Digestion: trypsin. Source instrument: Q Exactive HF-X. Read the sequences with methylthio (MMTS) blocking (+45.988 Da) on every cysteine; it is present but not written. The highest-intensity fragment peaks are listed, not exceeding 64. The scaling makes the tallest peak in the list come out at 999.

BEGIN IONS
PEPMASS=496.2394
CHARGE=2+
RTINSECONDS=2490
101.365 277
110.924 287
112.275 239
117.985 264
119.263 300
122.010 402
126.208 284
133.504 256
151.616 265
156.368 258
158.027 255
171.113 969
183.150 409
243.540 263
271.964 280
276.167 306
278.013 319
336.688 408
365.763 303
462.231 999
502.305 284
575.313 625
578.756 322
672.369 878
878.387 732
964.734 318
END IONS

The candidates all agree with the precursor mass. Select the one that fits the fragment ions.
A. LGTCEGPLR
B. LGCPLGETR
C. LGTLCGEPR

LGCPLGETR, labeled B.

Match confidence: 99%
Assigned peaks:
ion	m/z
y2 +TR	276.167
y4 +GE	462.231
y5 +L	575.313
y6 +P	672.369
y6²⁺	336.688
y8 +GC	878.387
b2 +LG	171.113